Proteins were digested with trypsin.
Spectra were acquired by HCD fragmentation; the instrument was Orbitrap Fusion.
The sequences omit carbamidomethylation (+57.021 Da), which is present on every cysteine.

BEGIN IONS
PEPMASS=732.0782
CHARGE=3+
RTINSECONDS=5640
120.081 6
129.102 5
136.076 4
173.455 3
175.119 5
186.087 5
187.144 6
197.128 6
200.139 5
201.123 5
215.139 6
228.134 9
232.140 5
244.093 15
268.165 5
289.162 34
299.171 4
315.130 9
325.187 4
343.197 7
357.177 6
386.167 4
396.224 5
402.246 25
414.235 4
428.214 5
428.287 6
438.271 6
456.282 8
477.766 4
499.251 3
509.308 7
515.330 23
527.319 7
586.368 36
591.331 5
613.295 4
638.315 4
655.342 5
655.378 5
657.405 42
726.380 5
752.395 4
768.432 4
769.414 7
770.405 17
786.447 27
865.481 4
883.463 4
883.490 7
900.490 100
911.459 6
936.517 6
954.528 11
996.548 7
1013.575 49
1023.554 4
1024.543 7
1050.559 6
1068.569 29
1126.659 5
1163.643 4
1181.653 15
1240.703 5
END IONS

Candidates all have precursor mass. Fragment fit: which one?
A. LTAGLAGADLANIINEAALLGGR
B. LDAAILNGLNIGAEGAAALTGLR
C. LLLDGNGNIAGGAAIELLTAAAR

Best fit: A

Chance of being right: 99%
Labelled peaks: 175.119 y1 | 186.087 internal AN | 187.144 a2 | 197.128 b2-H2O | 200.139 internal NI-CO | 215.139 b2 | 228.134 internal NI | 232.140 y2 | 244.093 internal NE | 268.165 b3-H2O | 289.162 y3 | 299.171 internal LAN | 315.130 internal NEA | 325.187 b4-H2O | 343.197 b4 | 357.177 internal INE | 386.167 internal NEAA | 402.246 y4 | 428.214 internal INEA | 428.287 a5 | 438.271 b5-H2O | 456.282 b5 | 509.308 b6-H2O | 515.330 y5 | 527.319 b6 | 586.368 y6 | 655.378 b8 | 657.405 y7 | 752.395 b9-H2O | 768.432 y8-H2O | 769.414 y8-NH3 | 770.405 b9 | 786.447 y8 | 865.481 b10-H2O | 883.463 y9-NH3 | 883.490 b10 | 900.490 y9 | 936.517 b11-H2O | 954.528 b11 | 996.548 y10-NH3 | 1013.575 y10 | 1050.559 b12-H2O | 1068.569 b12 | 1126.659 y11 | 1163.643 b13-H2O | 1181.653 b13 | 1240.703 y12